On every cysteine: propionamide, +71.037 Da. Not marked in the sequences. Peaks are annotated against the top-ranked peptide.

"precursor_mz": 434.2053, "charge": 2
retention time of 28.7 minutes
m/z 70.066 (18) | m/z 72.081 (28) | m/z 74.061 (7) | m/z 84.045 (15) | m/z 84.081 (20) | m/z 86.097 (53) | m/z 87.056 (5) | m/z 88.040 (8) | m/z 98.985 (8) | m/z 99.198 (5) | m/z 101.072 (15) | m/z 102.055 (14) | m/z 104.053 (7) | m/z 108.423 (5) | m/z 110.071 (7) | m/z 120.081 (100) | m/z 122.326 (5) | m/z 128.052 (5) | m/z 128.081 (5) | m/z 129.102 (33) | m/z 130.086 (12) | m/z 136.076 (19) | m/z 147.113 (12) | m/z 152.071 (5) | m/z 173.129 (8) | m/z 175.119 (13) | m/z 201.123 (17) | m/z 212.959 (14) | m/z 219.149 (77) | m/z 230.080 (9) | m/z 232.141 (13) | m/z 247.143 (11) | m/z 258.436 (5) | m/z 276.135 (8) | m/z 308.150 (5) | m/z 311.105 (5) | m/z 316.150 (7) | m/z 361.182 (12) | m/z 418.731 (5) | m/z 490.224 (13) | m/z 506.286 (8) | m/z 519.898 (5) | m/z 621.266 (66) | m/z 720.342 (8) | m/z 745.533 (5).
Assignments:
- 175.119: y1
- 232.141: y2
- 361.182: y3
- 490.224: y4
- 621.266: y5
- 720.342: y6
- 247.143: b2
- 219.149: a2
- 72.081: immonium V
- 84.045: immonium E-H2O
- 102.055: immonium E
- 104.053: immonium M
- 120.081: immonium F
Ranking: {"FVMEEGR": "confident, 99%"}
Mods: none | Chemical formula: C37H58N10O12S | Precursor mass error: +0.5 ppm | Backbone bonds with an ion: 6 of 6 | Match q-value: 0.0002 | Order not fixed by the main ion series: none

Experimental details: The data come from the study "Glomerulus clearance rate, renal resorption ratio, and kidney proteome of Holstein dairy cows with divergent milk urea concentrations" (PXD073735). Organism(s): Bos taurus. Experimental condition: strain: German Holstein; material: kidney cortex and medulla; medium: total mixed ration, 15% crude protein. Enzymatic digestion was performed using trypsin. Instrument used: Q Exactive HF.